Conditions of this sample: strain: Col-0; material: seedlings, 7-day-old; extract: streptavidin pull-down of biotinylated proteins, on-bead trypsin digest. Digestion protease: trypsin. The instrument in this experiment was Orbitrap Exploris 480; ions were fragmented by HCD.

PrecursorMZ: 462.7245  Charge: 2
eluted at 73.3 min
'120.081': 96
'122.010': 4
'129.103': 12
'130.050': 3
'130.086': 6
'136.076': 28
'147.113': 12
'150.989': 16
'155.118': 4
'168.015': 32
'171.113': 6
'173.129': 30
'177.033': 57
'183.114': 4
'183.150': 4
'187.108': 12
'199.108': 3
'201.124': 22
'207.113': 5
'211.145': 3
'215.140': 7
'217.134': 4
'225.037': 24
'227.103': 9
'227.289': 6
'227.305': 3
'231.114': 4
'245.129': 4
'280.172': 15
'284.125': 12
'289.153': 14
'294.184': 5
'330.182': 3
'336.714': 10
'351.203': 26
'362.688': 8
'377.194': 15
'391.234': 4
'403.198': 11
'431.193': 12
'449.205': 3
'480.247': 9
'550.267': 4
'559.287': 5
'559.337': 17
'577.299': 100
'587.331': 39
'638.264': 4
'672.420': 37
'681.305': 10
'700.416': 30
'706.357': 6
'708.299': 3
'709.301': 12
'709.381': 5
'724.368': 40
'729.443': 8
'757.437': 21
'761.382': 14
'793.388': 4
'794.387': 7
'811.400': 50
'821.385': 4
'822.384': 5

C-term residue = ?
Cysteine, symbol C.

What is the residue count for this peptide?
Its length is 8 residues.

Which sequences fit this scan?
{"YGRPLLGC(+45.99)": "98%"}

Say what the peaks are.
mz,ion
168.015,y1
225.037,y2
761.382,y7
377.194,b3
587.331,b5
700.416,b6
757.437,b7
559.337,a5
672.420,a6
729.443,a7
136.076,imm Y

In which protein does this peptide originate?
Ribulose bisphosphate carboxylase large chain (rbcL, O03042), residues 165 to 172 (shared; other genes: 1).

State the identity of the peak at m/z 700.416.
At m/z 700.416: b6, corresponding to the first 6 residues (YGRPLL), charge 1+.

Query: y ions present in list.
y1, y2 and y7.

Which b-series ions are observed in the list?
b3, b5, b6 and b7.